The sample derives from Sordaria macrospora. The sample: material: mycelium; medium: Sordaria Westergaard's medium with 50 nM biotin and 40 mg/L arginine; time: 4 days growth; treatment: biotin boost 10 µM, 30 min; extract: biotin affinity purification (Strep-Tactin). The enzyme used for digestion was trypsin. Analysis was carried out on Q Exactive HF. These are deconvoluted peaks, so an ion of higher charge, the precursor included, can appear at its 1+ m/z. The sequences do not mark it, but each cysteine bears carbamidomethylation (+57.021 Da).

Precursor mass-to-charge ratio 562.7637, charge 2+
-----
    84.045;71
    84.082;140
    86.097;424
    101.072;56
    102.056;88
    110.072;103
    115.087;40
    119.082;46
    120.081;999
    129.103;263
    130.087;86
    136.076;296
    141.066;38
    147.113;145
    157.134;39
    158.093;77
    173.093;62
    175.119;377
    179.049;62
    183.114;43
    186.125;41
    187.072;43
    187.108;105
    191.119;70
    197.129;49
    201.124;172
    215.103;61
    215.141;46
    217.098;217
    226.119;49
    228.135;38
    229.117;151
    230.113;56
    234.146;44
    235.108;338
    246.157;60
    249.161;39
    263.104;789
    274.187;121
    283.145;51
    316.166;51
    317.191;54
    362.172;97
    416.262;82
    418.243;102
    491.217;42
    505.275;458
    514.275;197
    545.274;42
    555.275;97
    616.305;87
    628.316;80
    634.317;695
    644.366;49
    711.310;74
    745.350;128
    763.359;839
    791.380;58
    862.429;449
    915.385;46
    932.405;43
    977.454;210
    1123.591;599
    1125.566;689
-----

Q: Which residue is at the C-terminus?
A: It is arginine (R).

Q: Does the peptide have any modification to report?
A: No, nothing to report.

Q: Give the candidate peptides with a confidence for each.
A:
- FDVEESTAAR, confident, 99%

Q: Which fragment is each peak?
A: 175.119 -> y1 +R, 246.157 -> y2 +A, 317.191 -> y3 +A, 418.243 -> y4 +T, 505.275 -> y5 +S, 634.317 -> y6 +E, 763.359 -> y7 +E, 862.429 -> y8 +V, 977.454 -> y9 +D, 263.104 -> b2 +FD, 362.172 -> b3 +V, 491.217 -> b4 +E, 158.093 -> y1-NH3, 616.305 -> y6-H2O, 745.350 -> y7-H2O, 932.405 -> b9-H2O, 235.108 -> a2, 173.093 -> TA internal, 187.108 -> DV-CO internal, 201.124 -> VE-CO internal, 215.103 -> DV internal, 229.117 -> VE internal, 84.045 -> Imm-E-H2O, 102.056 -> Imm-E, 120.081 -> Imm-F